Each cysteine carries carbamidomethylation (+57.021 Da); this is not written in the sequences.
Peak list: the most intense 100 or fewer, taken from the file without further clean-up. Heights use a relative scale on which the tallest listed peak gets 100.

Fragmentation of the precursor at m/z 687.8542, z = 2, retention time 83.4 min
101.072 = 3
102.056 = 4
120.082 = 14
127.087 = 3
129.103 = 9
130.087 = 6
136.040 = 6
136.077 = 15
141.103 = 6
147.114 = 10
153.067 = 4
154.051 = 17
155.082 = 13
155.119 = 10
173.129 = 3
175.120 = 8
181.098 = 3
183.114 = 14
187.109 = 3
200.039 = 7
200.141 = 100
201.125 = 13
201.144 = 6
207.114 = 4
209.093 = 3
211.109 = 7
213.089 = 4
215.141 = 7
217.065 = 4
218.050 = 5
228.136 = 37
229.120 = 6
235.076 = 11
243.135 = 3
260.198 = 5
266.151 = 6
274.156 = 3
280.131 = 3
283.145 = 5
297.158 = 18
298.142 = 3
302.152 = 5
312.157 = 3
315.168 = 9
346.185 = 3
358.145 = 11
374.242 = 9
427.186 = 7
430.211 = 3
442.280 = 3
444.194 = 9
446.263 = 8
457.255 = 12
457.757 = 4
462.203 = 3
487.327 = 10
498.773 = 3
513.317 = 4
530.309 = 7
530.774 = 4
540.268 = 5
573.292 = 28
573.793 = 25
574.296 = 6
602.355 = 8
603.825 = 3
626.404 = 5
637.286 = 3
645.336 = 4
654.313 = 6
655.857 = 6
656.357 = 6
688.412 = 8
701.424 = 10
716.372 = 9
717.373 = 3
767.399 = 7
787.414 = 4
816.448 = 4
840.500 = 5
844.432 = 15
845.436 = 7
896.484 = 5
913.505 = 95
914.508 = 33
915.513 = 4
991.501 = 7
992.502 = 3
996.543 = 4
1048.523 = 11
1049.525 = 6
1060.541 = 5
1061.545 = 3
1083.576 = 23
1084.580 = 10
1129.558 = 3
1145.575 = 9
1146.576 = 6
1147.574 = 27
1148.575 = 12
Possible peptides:
- NISM[Oxidation]PDVDLNLK (confident)
Molecular formula: C58H99N15O21S; Mass error: +5.7 ppm; Matched intensity: 62%; Cleavages seen: 10 of 11; Stretches of unproven order: N1-I2
Ions assigned: 147.11 y1, 260.20 y2, 374.24 y3, 487.33 y4, 602.36 y5, 701.42 y6, 816.45 y7, 913.51 y8, 457.26 y8++, 1060.54 y9, 530.77 y9++, 1147.57 y10, 228.14 b2, 315.17 b3, 462.20 b4, 129.10 y1-H2O, 130.09 y1-NH3, 896.48 y8-NH3, 996.54 y9-CH4SO, 498.77 y9-CH4SO++, 1083.58 y10-CH4SO, 1129.56 y10-H2O, 211.11 b2-NH3, 297.16 b3-H2O, 298.14 b3-NH3, 444.19 b4-H2O, 200.14 a2, 655.86 p-CH4SO++, 173.13 int IS-CO, 183.11 int IS-H2O, 201.13 int IS, 213.09 int PD, 217.07 int SM[Oxidation]-H2O, 229.12 int DL, 235.08 int SM[Oxidation], 312.16 int PDV, 427.19 int PDVD, 540.27 int PDVDL, 654.31 int PDVDLN, 201.14 a2 isotope, 457.76 y8++ isotope, 656.36 p-CH4SO++ isotope, 914.51 y8 isotope, 915.51 y8 2nd isotope, 1061.55 y9 isotope, 1084.58 y10-CH4SO isotope, 1148.58 y10 isotope

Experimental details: Sample from Homo sapiens. Recorded for this sample: material: saliva; clinical group: healthy; fraction: 3. Fragmentation by HCD.